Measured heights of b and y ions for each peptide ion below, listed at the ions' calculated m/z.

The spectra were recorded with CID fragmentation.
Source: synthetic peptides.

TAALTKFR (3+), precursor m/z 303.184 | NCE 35
173.092 14 b2
175.119 15 y1
225.645 38 y3 2+
244.129 1 b3
276.169 2 y4 2+
293.682 8 b6 2+
322.187 4 y2
332.711 6 y5 2+
368.229 100 y6 2+
403.748 56 y7 2+
551.330 1 y4

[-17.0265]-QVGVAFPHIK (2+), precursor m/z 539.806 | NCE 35
211.108 1 b2
260.197 3 y2
321.192 1 y5 2+
356.711 2 y6 2+
367.198 54 b4
397.256 5 y3
406.245 2 y7 2+
410.211 2 b8 2+
434.756 9 y8 2+
438.235 50 b5
494.309 69 y4
585.303 8 b6
641.377 54 y5
712.414 100 y6
819.415 6 b8
932.499 12 b9

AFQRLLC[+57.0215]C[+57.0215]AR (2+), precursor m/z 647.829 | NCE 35
219.113 6 b2
246.156 5 y2
347.171 6 b3
365.224 3 b6 2+
406.187 23 y3
445.239 4 b7 2+
474.747 17 y7 2+
503.272 33 b4
525.255 3 b8 2+
538.776 18 y8 2+
560.773 2 b9 2+
566.217 78 y4
612.310 9 y9 2+
616.357 23 b5
679.301 75 y5
729.441 59 b6
792.385 100 y6
889.471 28 b7
1049.502 15 b8
1076.545 1 y8
1120.539 36 b9

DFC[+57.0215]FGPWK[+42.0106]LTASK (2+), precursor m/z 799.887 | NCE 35
234.145 2 y2
263.103 3 b2
305.182 5 y3
406.230 13 y4
423.133 28 b3
519.314 17 y5
570.202 12 b4
588.824 1 y10 2+
627.223 15 b5
668.840 86 y11 2+
689.419 8 y6
742.374 5 y12 2+
875.499 1 y7
910.355 4 b7
972.551 38 y8
1029.573 100 y9
1080.461 13 b8
1176.641 43 y10
1193.545 17 b9
1294.593 8 b10
1336.672 6 y11
1365.630 9 b11
1452.662 5 b12

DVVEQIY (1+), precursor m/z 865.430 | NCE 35
314.171 2 b3
423.224 6 y3
443.214 5 b4
552.266 3 y4
571.272 34 b5
684.356 100 b6

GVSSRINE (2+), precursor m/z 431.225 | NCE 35
148.060 11 y1
157.097 21 b2
244.129 7 b3
262.103 21 y2
300.677 21 b6 2+
353.180 29 y6 2+
357.698 14 b7 2+
375.187 11 y3
402.714 4 y7 2+
487.262 14 b5
531.289 7 y4
600.346 39 b6
618.321 21 y5
705.353 100 y6
714.389 29 b7

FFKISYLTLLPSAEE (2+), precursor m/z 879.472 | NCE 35
532.225 80 y5
536.323 4 b4
613.863 1 b10 2+
623.355 5 b5
645.309 39 y6
662.389 2 b11 2+
705.905 4 b12 2+
732.403 2 y13 2+
741.424 1 b13 2+
758.393 5 y7
786.419 9 b6
805.945 4 b14 2+
859.441 15 y8
899.503 15 b7
972.525 8 y9
1000.550 7 b8
1113.634 37 b9
1135.588 4 y10
1222.620 3 y11
1226.718 100 b10
1335.704 4 y12
1463.799 2 y13

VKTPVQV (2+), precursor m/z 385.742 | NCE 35
118.086 10 y1
228.171 64 b2
246.145 17 y2
263.173 1 b5 2+
327.203 74 b6 2+
329.218 18 b3
336.208 8 y6 2+
345.213 3 y3
426.271 3 b4
442.266 13 y4
525.340 16 b5
543.314 100 y5
653.398 44 b6
671.409 12 y6

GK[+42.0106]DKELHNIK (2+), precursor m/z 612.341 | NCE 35
228.134 7 b2
260.197 8 y2
343.161 11 b3
357.195 5 b6 2+
374.240 16 y3
377.216 1 y6 2+
425.725 14 b7 2+
441.264 6 y7 2+
471.256 6 b4
482.746 100 b8 2+
498.777 11 y8 2+
511.299 21 y4
539.288 69 b9 2+
583.830 21 y9 2+
600.299 18 b5
624.383 19 y5
713.383 26 b6
753.425 19 y6
850.442 35 b7
881.520 14 y7
964.485 19 b8
996.547 21 y8
1077.569 22 b9

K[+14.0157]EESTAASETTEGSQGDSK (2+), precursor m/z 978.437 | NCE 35
349.172 5 y3
401.203 16 b3
406.193 15 y4
488.235 5 b4
524.743 1 b10 2+
534.252 8 y5
589.283 6 b5
613.263 2 y12 2+
621.284 14 y6
660.320 32 b6
678.305 78 y7
684.300 3 y14 2+
711.815 2 b14 2+
731.357 41 b7
775.844 2 b15 2+
804.355 4 b16 2+
807.348 23 y8
818.389 17 b8
842.861 1 y17 2+
861.869 5 b17 2+
905.385 12 b18 2+
908.396 28 y9
947.432 59 b9
1009.443 40 y10
1048.479 18 b10
1138.486 21 y11
1149.527 14 b11
1225.518 68 y12
1278.570 76 b12
1296.555 42 y13
1335.591 15 b13
1367.592 19 y14
1422.623 12 b14
1468.640 10 y15
1550.682 18 b15
1555.672 21 y16
1607.703 4 b16
1684.714 7 y17
1722.730 100 b17
1809.762 2 b18
1813.757 4 y18